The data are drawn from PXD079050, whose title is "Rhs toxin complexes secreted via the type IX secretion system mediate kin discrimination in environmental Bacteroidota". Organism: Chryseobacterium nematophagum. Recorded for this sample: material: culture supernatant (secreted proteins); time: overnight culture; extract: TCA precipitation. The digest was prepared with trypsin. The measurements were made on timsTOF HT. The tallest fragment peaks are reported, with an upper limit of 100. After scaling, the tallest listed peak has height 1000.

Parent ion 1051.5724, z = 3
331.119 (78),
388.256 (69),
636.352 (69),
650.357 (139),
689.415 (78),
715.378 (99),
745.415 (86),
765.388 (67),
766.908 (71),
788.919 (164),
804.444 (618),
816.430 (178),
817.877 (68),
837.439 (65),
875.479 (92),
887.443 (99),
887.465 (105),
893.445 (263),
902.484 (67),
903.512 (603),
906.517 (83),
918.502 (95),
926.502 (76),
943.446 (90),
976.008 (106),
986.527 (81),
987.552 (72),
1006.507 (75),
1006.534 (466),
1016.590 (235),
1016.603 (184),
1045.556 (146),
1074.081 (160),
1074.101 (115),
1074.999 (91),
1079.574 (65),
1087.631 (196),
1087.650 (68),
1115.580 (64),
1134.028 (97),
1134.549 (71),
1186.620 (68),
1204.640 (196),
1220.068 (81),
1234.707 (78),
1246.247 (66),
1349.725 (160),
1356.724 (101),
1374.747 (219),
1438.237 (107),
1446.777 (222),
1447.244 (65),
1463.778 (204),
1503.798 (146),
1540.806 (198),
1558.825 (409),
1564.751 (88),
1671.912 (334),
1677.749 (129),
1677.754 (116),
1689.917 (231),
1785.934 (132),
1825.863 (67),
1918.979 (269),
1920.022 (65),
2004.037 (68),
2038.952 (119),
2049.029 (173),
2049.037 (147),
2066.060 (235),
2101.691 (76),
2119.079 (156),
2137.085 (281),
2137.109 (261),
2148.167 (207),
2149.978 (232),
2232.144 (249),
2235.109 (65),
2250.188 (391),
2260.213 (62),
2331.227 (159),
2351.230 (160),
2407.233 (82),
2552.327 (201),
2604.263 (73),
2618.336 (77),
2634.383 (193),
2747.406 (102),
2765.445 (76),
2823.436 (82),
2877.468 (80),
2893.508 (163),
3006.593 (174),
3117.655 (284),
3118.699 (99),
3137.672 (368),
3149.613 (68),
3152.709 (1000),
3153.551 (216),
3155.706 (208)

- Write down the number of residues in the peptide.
  30 amino acid residues.

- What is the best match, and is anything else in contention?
  GNEIHTIGALPTIGTTINDFALVDSTLQIK
Assignment confidence: 99%
Lower-ranked matches: none in contention

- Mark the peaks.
    388.256 y3
  689.415 y6
  804.444 y7
  903.512 y8
  1016.603 y9
  1087.631 y10
  1234.707 y11
  1349.725 y12
  1463.778 y13
  918.502 y17(2+)
  1074.081 y20(2+)
  2260.213 y21
  765.388 b7
  893.445 b9
  1006.534 b10
  1204.640 b12
  1374.747 b14
  788.919 b16(2+)
  1689.917 b17
  902.484 b18(2+)
  1918.979 b19
  2066.060 b20
  2137.085 b21
  2250.188 b22
  2765.445 b27
  2893.508 b28
  1447.244 b28(2+)
  3006.593 b29
  1503.798 b29(2+)
  1186.620 b12-H2O
  650.357 b13-H2O(2+)
  1356.724 b14-H2O
  1558.825 b16-H2O
  1671.912 b17-H2O
  1785.934 b18-H2O
  2049.029 b20-NH3
  2119.079 b21-H2O
  2232.144 b22-H2O
  2331.227 b23-H2O
  2634.383 b26-H2O
  2747.406 b27-H2O
  1438.237 b28-H2O(2+)
  1045.556 p-H2O(3+)
Further peaks fit a co-eluting peptide: GILSMANSGPNTNGSQFFITEVATPWLDGK (3+, m/z 1051.53): y6 715.378, y7 816.430, y8 887.465, y9 986.527, y10 1115.580